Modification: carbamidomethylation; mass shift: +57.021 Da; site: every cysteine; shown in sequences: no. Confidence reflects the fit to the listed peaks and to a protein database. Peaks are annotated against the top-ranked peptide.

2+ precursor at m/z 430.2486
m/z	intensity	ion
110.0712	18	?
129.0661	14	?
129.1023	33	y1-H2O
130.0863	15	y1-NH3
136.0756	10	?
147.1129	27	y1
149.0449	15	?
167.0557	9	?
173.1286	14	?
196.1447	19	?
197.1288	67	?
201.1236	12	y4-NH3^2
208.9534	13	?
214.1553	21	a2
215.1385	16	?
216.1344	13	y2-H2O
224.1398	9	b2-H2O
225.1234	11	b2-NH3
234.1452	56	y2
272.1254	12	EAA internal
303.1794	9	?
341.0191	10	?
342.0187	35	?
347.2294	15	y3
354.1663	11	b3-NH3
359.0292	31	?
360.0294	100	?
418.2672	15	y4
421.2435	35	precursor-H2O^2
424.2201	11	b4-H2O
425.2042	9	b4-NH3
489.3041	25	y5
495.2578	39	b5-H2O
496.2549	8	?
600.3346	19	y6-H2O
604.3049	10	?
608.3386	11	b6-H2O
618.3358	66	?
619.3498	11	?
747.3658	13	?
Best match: QIEAAISK
P(correct): 0.99
Lower-ranked matches: -
Theoretical neutral mass: 858.4811 Da
Share of listed intensity explained: 45%
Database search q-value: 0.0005
Source protein: Very long-chain specific acyl-CoA dehydrogenase, mitochondrial (acadvl, A0AB32TU96)
Location: 417-424
Species: Danio rerio
Neutral mass: 858.483 Da
Specificity: one end was not made by the enzyme

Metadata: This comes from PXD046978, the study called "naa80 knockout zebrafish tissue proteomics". Sample: Danio rerio. Sample details: material: gut; genotype: wild type. Proteins were proteolysed with trypsin. Which instrument and fragmentation? Orbitrap Exploris 480 and HCD.